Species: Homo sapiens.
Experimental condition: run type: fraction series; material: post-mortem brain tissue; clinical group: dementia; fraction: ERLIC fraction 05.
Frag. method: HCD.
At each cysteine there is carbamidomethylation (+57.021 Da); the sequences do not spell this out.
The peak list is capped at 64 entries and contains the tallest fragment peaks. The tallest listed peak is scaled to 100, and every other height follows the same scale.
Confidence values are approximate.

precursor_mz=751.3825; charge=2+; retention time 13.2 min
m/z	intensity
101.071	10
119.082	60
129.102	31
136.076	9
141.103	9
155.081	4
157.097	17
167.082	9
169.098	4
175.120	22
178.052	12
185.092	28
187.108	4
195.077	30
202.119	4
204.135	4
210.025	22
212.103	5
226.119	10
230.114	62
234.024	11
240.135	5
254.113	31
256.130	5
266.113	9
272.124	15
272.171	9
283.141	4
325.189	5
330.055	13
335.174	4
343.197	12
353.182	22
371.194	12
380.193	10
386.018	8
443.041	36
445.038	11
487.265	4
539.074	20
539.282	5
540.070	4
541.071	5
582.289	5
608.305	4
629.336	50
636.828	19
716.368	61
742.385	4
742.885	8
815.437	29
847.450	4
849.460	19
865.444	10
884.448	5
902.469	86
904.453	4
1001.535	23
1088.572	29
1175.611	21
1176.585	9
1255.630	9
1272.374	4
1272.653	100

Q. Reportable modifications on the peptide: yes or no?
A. None.

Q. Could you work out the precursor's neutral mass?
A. 1500.750 Da, the result of (m/z minus 1.00728) times 2.

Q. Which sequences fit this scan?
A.
* TQPSSVSVSPGQTAR (99%)

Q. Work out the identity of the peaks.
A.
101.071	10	immonium Q
119.082	60	?
129.102	31	?
136.076	9	?
141.103	9	?
155.081	4	internal-PG
157.097	17	internal-PS-CO
167.082	9	internal-PS-H2O
169.098	4	internal-SV-H2O
175.120	22	y1+
178.052	12	?
185.092	28	internal-PS
187.108	4	internal-SV
195.077	30	?
202.119	4	a2+
204.135	4	?
210.025	22	?
212.103	5	b2-H2O+
226.119	10	internal-QP
230.114	62	b2+
234.024	11	?
240.135	5	?
254.113	31	internal-PSS-H2O
256.130	5	?
266.113	9	?
272.124	15	internal-PSS
272.171	9	?
283.141	4	internal-PGQ
325.189	5	?
330.055	13	?
335.174	4	?
343.197	12	?
353.182	22	?
371.194	12	internal-PSSV
380.193	10	?
386.018	8	?
443.041	36	?
445.038	11	?
487.265	4	?
539.074	20	?
539.282	5	?
540.070	4	?
541.071	5	?
582.289	5	b6-H2O+
608.305	4	?
629.336	50	y6+
636.828	19	y13++
716.368	61	y7+
742.385	4	parent-H2O++
742.885	8	?
815.437	29	y8+
847.450	4	?
849.460	19	?
865.444	10	?
884.448	5	y9-H2O+
902.469	86	y9+
904.453	4	?
1001.535	23	y10+
1088.572	29	y11+
1175.611	21	y12+
1176.585	9	?
1255.630	9	y13-NH3+
1272.374	4	?
1272.653	100	y13+

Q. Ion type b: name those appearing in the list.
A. b2.

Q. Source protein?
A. Immunoglobulin lambda variable 3-27 (IGLV3-27, P01718), residues 24 to 38.

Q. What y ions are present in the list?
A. y1, y6, y7, y8, y9, y10, y11, y12 and y13.